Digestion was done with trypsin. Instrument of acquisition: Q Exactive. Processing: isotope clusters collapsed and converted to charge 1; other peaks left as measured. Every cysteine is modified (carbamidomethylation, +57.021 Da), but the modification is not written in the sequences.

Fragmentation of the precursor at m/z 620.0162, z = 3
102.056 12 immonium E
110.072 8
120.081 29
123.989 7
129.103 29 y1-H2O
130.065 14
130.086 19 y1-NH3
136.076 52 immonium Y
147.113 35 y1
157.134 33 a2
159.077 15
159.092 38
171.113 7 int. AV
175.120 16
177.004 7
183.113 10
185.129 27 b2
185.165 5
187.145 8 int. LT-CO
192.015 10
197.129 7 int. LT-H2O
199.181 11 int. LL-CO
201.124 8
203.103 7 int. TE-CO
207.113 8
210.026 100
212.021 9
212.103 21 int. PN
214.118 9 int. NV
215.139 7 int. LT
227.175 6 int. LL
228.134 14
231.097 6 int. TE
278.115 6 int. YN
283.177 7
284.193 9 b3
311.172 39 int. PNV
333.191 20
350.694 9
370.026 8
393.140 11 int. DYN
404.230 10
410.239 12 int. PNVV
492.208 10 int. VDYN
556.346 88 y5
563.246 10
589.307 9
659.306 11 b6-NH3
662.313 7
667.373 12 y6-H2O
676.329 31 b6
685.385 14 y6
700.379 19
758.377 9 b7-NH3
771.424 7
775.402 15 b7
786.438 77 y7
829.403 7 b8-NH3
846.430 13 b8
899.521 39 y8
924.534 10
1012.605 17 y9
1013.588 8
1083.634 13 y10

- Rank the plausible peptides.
  LAVDYNVALLTEPNVVK (confidence 99%)

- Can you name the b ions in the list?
  b2, b3, b6, b7 and b8.

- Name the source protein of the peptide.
  Carbamoyl phosphate synthase arginine-specific large chain (Tb05.6E7.720, Q57U86), residues 1408 to 1424.

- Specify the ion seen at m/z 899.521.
  At m/z 899.521 the ion is y8, which denotes the last 8 residues (LTEPNVVK), charge 1+.